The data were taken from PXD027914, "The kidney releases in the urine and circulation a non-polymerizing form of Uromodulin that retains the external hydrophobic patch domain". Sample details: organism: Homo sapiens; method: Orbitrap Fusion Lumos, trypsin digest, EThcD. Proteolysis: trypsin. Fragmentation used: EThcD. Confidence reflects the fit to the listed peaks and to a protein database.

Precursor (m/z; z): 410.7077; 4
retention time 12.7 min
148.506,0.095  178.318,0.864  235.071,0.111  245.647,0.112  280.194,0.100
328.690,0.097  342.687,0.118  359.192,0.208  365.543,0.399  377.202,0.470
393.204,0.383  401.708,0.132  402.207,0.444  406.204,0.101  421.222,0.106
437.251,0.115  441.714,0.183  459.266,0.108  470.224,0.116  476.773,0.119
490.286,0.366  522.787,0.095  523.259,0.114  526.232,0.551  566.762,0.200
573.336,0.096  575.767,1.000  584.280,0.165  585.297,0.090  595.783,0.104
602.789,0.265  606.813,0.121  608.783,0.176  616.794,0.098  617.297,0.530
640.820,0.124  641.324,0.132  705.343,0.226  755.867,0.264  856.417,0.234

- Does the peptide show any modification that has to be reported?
  Yes. Modification(s): cyclisation to pyroglutamate on the N-terminus.

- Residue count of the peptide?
  The peptide has 14 residues.

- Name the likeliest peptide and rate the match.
  #1 [-17.0265]-QYKNPHNGEVIETK (99%)

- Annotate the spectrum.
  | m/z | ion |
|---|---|
| 575.767 | b10++ |
| 526.232 | b9++ |
| 377.202 | y3 |
| 490.286 | y4 |
| 755.867 | c13++ |
| 705.343 | c12++ |
| 359.192 | y3-H2O |
| 566.762 | b10-H2O++ |
| 441.714 | c7++ |
| 584.280 | c10++ |
| 641.324 | c11++ 13C |
| 640.820 | c11++ |
| 470.224 | c8++ |
| 245.647 | y4++ |
| 406.204 | precursor-H2O++++ |
| 573.336 | z5 |

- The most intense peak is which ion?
  At m/z 575.767 the ion is b10++, which denotes the first 10 residues (QYKNPHNGEV), charge 2+.

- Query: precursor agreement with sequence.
  That is an error of +0.9 ppm, since the calculated m/z is 410.7073.